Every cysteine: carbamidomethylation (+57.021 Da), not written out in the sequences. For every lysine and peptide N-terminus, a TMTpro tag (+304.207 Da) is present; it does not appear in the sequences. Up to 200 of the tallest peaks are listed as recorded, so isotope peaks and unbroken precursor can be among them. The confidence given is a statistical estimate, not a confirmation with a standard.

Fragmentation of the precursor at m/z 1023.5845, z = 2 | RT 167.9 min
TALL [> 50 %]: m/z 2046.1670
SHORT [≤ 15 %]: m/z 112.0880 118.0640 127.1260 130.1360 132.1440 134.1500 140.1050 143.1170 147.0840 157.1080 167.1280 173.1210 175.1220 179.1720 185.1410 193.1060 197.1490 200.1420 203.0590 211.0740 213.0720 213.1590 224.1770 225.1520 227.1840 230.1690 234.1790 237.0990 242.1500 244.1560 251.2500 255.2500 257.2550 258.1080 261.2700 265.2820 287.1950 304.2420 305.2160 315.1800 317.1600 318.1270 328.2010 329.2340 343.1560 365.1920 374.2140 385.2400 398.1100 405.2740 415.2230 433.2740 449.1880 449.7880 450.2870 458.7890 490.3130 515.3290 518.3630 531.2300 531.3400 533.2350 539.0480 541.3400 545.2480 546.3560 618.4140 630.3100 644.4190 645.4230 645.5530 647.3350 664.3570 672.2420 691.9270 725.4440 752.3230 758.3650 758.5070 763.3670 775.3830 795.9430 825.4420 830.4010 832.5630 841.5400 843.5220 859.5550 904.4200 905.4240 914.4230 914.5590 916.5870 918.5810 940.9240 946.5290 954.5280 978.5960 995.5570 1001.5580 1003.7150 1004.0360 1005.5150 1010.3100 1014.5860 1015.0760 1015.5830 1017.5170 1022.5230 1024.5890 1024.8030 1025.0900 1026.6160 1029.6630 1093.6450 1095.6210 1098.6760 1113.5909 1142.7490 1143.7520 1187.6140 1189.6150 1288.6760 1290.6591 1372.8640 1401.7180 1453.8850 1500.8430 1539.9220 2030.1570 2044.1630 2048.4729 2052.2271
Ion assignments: 175.1220 y1, 449.1880 y3, 647.3350 y5, 775.3830 y6, 904.4200 y7, 1017.5170 y8, 1187.6140 y10, 1288.6760 y11, 1500.8430 y13, 433.2740 b1, 546.3560 b2, 645.4230 b3, 758.5070 b4, 859.5550 b5, 916.5870 b6, 1029.6630 b7, 1142.7490 b8, 157.1080 y1-H2O, 318.1270 y2-NH3, 531.2300 y4-NH3, 630.3100 y5-NH3, 758.3650 y6-NH3, 1113.5909 y9-NH3, 841.5400 b5-H2O, 405.2740 a1, 518.3630 a2, 1014.5860 parent-H2O^2, 1015.0760 parent-NH3^2, 2046.1670 parent, 112.0880 immonium R-NH3, 305.2160 whole tag, 127.1260 reporter ion, 130.1360 reporter ion, 132.1440 reporter ion, 134.1500 reporter ion, 905.4240 y7+i, 1015.5830 parent-NH3^2+i, 1143.7520 b8+i
Interpretation: QIVLTGILEQVVNCR (probable, 90%)
Modifications: only the fixed ones; Precursor error: -4.1 ppm; Share of listed intensity explained: 70%; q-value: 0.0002

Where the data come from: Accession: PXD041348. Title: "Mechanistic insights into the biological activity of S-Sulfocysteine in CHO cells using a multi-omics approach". Organism(s): Cricetulus griseus. Sample conditions: run type: fraction series; strain: CHO-K1 GS; material: cells; extract: tryptic peptides, high pH reversed-phase fraction; fraction: fraction 4. The digest was prepared with trypsin. The instrument used was timsTOF Pro.